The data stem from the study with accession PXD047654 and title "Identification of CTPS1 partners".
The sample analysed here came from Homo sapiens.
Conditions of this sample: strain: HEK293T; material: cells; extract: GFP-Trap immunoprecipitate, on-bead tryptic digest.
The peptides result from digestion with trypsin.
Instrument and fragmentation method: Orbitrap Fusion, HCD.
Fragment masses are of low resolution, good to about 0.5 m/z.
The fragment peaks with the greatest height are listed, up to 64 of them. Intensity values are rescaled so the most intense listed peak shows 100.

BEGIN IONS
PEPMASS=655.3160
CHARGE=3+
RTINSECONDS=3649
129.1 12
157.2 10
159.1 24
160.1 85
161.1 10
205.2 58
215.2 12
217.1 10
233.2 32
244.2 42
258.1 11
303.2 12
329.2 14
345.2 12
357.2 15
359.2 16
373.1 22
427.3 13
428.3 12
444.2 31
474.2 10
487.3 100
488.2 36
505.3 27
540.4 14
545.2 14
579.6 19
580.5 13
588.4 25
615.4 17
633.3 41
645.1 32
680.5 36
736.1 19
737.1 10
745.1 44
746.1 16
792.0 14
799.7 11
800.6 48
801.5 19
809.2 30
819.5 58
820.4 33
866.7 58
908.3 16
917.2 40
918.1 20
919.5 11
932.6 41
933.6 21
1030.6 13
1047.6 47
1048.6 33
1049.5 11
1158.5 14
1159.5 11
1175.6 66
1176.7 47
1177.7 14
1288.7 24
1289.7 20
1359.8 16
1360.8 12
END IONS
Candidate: MTDQEAIQDLWQW[Oxidation]RK
How sure: 0.75
Precursor neutral mass: 1962.926 Da
Explained peaks: [(303.2, "y2"), (505.3, "y3"), (633.3, "y4"), (819.5, "y5"), (932.6, "y6"), (1047.6, "y7"), (1175.6, "y8"), (588.4, "y8 2+"), (1288.7, "y9"), (645.1, "y9 2+"), (1359.8, "y10"), (680.5, "y10 2+"), (745.1, "y11 2+"), (809.2, "y12 2+"), (866.7, "y13 2+"), (917.2, "y14 2+"), (233.2, "b2"), (129.1, "y1-H2O"), (487.3, "y3-H2O"), (615.4, "y4-H2O"), (1030.6, "y7-NH3"), (579.6, "y8-H2O 2+"), (736.1, "y11-H2O 2+"), (215.2, "b2-H2O"), (205.2, "a2"), (159.1, "imm W"), (488.2, "y3-H2O isotope"), (820.4, "y5 isotope"), (933.6, "y6 isotope"), (1048.6, "y7 isotope"), (1176.7, "y8 isotope"), (1289.7, "y9 isotope"), (1360.8, "y10 isotope")]